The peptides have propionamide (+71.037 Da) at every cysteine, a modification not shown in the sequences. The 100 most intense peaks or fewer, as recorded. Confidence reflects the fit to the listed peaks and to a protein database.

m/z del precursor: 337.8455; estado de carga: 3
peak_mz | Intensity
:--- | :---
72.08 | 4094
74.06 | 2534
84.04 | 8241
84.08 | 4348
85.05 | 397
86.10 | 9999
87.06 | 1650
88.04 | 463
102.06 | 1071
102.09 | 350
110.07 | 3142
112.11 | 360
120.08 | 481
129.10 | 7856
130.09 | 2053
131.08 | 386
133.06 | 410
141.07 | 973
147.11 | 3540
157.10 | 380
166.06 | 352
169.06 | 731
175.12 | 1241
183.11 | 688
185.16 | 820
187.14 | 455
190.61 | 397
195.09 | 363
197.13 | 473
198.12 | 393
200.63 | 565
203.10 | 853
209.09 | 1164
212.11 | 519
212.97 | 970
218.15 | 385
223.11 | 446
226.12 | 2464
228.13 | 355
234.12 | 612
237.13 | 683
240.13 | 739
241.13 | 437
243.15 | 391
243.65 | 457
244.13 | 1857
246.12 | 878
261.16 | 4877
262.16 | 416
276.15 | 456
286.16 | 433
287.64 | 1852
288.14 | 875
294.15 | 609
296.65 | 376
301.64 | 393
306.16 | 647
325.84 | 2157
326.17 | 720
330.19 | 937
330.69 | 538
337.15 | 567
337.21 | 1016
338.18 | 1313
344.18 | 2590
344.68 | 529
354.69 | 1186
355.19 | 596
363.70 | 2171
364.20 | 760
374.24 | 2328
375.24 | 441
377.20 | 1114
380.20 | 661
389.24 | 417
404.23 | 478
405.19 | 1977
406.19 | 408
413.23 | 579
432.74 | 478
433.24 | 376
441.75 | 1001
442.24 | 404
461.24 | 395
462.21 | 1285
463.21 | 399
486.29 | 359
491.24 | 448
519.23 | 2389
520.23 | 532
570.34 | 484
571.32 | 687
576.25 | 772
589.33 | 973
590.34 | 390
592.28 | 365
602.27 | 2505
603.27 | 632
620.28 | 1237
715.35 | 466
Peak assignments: 72.08 [immonium V], 74.06 [y1²⁺], 84.04 [immonium E-H2O], 84.08 [immonium K-NH3], 85.05 [immonium E-H2O+i], 86.10 [immonium L/I], 87.06 [immonium N], 102.06 [a1], 110.07 [immonium H], 129.10 [y1-H2O], 130.09 [y1-NH3], 131.08 [y2²⁺], 147.11 [y1], 157.10 [int(GV)], 169.06 [b2-H2O], 195.09 [int(HG)], 203.10 [b4-H2O²⁺], 228.13 [int(LN)], 237.13 [int(VH)], 243.15 [y2-H2O], 244.13 [y2-NH3], 261.16 [y2], 262.16 [y2+i], 286.16 [y6-H2O²⁺], 294.15 [int(GVH)], 354.69 [y7-H2O²⁺], 363.70 [y7²⁺], 364.20 [y7²⁺+i], 374.24 [y3], 375.24 [y3+i], 404.23 [y8-H2O²⁺], 405.19 [b4-H2O], 406.19 [b4-H2O+i], 413.23 [y8²⁺], 432.74 [y9-H2O²⁺], 433.24 [y9-H2O²⁺+i], 441.75 [y9²⁺], 442.24 [y9²⁺+i], 462.21 [b5-H2O], 463.21 [b5-H2O+i], 519.23 [b6-H2O], 520.23 [b6-H2O+i], 571.32 [y6-H2O], 589.33 [y6], 590.34 [y6+i], 620.28 [b7-H2O]
First choice: EGVHGGTLNK
Estimated probability: 99%
Close rivals: none
Modified residues: none
Elemental formula: C42H70N14O15
Calculated monoisotopic mass: 1010.5145 Da
Error: +0.2 ppm
Backbone bonds with an ion: 7 of 9
Protein's organism: Bos taurus
Neutral mass: 1010.515 Da

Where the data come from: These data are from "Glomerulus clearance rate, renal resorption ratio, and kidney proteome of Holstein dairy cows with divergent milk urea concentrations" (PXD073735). The biological source of the sample is Bos taurus. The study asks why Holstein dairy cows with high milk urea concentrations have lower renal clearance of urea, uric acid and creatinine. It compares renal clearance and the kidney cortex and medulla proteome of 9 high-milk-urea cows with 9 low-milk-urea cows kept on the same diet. Sample conditions: strain: German Holstein; material: kidney cortex and medulla; medium: total mixed ration, 15% crude protein. The peptides come from proteins digested with trypsin. Which instrument? Q Exactive HF.